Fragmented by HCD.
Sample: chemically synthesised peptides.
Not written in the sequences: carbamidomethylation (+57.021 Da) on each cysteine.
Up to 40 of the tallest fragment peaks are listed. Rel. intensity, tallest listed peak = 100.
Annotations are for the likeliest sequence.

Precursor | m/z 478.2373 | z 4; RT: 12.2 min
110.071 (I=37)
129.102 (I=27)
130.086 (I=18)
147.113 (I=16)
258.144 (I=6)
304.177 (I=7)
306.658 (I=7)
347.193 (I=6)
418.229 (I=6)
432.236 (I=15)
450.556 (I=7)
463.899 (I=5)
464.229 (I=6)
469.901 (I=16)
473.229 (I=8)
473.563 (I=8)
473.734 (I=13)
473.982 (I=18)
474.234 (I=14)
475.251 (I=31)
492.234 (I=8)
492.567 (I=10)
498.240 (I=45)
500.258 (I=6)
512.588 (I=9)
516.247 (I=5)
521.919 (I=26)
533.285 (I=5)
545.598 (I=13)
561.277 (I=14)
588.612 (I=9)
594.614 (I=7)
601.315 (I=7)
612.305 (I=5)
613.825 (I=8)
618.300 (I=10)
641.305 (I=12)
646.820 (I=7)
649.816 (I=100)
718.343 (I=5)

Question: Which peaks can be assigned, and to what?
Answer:
- y1, 147.113
- y3, 347.193
- y4, 418.229
- y5, 475.251
- y6, 612.305
- y6²⁺, 306.658
- y12²⁺, 646.820
- y13³⁺, 450.556
- b2, 304.177
- b3, 432.236
- b4, 561.277
- b5, 618.300
- b8²⁺, 500.258
- b11²⁺, 649.816
- b12²⁺, 718.343
- b13³⁺, 498.240
- b14³⁺, 521.919
- b15³⁺, 545.598
- b16³⁺, 588.612
- y1-H2O, 129.102
- y1-NH3, 130.086
- y2-H2O, 258.144
- b11-NH3²⁺, 641.305
- a4, 533.285
- precursor-H2O⁴⁺, 473.734
- precursor-NH3⁴⁺, 473.982
- imm H, 110.071
- precursor-NH3⁴⁺ 13C, 474.234

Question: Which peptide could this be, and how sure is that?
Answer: RFQEGPQRPSDHGAAEK
P(correct): 99%

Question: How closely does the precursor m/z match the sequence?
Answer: Error in ppm: +0.5 (calculated m/z 478.2370).

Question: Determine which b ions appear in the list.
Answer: b2, b3, b4, b5, b8, b11, b12, b13, b14, b15 and b16.